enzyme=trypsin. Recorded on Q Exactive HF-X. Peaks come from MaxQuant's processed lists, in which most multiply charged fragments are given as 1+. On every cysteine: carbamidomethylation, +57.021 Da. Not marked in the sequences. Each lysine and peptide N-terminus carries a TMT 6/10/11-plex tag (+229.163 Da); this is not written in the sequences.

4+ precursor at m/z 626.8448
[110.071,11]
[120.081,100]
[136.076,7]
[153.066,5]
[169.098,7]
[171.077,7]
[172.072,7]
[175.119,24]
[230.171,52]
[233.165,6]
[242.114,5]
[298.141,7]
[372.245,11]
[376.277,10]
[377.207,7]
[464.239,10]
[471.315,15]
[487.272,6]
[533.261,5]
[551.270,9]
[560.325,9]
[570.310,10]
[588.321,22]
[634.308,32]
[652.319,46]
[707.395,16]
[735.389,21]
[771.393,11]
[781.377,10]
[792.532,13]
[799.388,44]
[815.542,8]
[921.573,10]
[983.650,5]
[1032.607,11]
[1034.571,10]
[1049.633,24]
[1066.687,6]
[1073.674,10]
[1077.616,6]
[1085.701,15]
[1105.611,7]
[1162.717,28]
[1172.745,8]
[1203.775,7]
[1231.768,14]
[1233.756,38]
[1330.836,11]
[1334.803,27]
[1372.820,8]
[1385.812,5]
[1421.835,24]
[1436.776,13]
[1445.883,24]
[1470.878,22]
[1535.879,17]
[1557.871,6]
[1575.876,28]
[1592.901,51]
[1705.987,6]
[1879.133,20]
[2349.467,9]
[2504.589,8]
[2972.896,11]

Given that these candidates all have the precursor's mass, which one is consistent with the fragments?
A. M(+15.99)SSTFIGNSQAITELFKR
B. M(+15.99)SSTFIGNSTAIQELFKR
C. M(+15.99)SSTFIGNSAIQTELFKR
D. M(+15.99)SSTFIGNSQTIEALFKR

B; M(+15.99)SSTFIGNSTAIQELFKR. Matched b and y ions: 13 for A, 16 for B, 13 for C and 12 for D.

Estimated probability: 0.99
Labelled peaks:
120.081 imm(F)
230.171 intact tag
1592.901 y12+
652.319 b4+
799.388 b5+
1233.756 y8+
634.308 b4-H2O+
1575.876 y12-NH3+
1162.717 y7+
1334.803 y9+
1049.633 y6+
1421.835 y10+
175.119 y1+
588.321 b4-CH4SO+
735.389 b5-CH4SO+
1535.879 y11+
792.532 y4+
771.393 a5+
1032.607 y6-NH3+
464.239 b2+
921.573 y5+
781.377 b5-H2O+
551.270 b3+
172.072 int GN
377.207 b1+
1705.987 y13+
487.272 b3-CH4SO+
533.261 b3-H2O+